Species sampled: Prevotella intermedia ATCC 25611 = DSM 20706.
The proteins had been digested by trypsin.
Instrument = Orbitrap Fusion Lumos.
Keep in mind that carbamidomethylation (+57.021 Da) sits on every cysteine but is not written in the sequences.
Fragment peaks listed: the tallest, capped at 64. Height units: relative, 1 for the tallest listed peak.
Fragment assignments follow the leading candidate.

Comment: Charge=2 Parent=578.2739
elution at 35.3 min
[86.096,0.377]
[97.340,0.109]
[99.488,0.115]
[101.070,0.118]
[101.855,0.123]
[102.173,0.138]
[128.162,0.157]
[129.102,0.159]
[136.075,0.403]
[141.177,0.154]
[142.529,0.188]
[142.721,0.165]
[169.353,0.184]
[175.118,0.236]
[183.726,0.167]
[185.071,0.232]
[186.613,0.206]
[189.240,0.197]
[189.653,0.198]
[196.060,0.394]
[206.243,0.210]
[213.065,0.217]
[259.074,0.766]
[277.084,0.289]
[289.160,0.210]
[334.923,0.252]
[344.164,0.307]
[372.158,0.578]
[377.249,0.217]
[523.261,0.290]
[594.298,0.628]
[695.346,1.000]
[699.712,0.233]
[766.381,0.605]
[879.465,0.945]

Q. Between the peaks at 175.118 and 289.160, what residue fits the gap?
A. The gap equals 114.042 and corresponds to asparagine (N), which has a residue mass of 114.043.

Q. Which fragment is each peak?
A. 175.118: y1 | 289.160: y2 | 523.261: y4 | 594.298: y5 | 695.346: y6 | 766.381: y7 | 879.465: y8 | 277.084: b2 | 259.074: b2-H2O | 372.158: b3-H2O | 86.096: L/I immonium

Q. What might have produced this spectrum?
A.
- EM[Oxidation]LATAFSNR: 99%

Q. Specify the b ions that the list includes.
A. b2.

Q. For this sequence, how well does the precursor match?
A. The calculated m/z is 578.2768, so the error is -5.0 ppm.

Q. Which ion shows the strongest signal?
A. The m/z 695.346 peak is y6, meaning the last 6 residues (TAFSNR), charge 1+.

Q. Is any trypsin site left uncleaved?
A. No.